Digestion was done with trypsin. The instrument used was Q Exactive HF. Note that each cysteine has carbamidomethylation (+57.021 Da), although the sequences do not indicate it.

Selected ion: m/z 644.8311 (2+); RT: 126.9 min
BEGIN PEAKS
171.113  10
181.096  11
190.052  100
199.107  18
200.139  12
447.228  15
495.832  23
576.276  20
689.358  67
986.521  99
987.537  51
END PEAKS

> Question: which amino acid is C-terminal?
Arginine (R)

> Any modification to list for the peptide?
Affirmative: acetylation on the N-terminus and oxidation on M1.

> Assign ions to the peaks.
171.113: internal PT-CO
181.096: internal PT-H2O
190.052: b1
199.107: internal PT
447.228: y4
689.358: y6
986.521: y9

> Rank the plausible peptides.
1. (ac)-M(ox)IPTVIEQSGR [99%]

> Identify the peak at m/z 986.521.
The m/z 986.521 peak is y9, meaning the last 9 residues (PTVIEQSGR), charge 1+.

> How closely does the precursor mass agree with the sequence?
theoretical_mz=644.8319; error=-1.3 ppm.